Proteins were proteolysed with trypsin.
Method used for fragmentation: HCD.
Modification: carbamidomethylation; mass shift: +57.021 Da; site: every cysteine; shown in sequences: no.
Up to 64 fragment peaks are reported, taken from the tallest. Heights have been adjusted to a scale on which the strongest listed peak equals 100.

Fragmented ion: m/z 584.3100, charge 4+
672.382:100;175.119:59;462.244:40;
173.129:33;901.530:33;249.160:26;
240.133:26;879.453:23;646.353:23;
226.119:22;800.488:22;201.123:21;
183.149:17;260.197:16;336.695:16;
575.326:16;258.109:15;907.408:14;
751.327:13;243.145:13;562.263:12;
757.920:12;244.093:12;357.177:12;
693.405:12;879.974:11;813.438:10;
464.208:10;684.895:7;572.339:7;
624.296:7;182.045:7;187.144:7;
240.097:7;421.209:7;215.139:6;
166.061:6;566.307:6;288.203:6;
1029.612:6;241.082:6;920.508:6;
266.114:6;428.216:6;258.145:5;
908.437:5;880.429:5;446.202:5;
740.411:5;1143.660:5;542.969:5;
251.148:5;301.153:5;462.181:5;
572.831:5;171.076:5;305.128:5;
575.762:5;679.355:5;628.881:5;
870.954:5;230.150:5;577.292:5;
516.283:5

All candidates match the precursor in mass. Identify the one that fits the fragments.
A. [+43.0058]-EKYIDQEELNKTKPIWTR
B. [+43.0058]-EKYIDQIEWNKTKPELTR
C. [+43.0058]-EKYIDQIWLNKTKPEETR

A; [+43.0058]-EKYIDQEELNKTKPIWTR.

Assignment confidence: firm
Peak annotations: y1 175.119, int. KT 230.150, int. QE-H2O 240.097, int. NK 243.145, int. DQ 244.093, int. QE 258.109, b2 301.153, y5++ 336.695, int. IDQ 357.177, b3-H2O 446.202, y3 462.244, b3 464.208, y9++ 572.339, y4 575.326, b4 577.292, y10++ 628.881, y5 672.382, y11-NH3++ 684.895, y11++ 693.405, y12++ 757.920, y6 800.488, y13-NH3++ 813.438, y14-NH3++ 870.954, y14++ 879.453, y7 901.530, y8 1029.612, y9 1143.660